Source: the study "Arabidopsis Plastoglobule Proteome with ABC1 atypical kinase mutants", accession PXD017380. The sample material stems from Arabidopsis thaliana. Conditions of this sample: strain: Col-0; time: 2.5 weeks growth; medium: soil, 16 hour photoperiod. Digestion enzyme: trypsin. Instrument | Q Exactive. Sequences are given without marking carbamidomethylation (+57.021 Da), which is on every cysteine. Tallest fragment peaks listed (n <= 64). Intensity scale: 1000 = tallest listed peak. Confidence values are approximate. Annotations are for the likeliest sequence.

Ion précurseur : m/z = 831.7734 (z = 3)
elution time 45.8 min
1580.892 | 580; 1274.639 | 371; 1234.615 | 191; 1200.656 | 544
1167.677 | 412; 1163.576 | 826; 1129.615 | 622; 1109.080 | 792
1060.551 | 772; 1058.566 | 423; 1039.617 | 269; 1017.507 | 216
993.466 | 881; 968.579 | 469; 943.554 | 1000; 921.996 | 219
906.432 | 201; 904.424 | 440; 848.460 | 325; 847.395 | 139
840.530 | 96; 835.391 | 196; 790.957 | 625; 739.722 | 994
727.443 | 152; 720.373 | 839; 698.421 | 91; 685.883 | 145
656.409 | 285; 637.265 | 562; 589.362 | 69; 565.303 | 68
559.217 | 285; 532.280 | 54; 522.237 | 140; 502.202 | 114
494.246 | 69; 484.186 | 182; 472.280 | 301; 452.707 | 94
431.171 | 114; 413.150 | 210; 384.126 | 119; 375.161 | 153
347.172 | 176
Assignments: y5 = 589.362; y8 = 943.554; y8++ = 472.280; y9 = 1058.566; y10 = 1129.615; y10++ = 565.303; y11 = 1200.656; y13++ = 685.883; y15 = 1580.892; y15++ = 790.957; y16++ = 848.460; y17++ = 921.996; y20++ = 1060.551; y21++ = 1109.080; y21+++ = 739.722; int(PGGYF) = 522.237; int(PGGYFD) = 637.265
Peptide call: IYPGGYFDPLGLAADPEKLDTLK
Posterior probability: 99%
Modified residues: none
Molecular formula: C117H177N25O35
Precursor error: +5.8 ppm
Bond coverage: 11 of 22
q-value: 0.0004
Neutral mass: 2492.298 Da
Order not shown by the fragments: I1-Y2, G4-Y6, P9-L10, G11-L12, P16-K18, L19-K23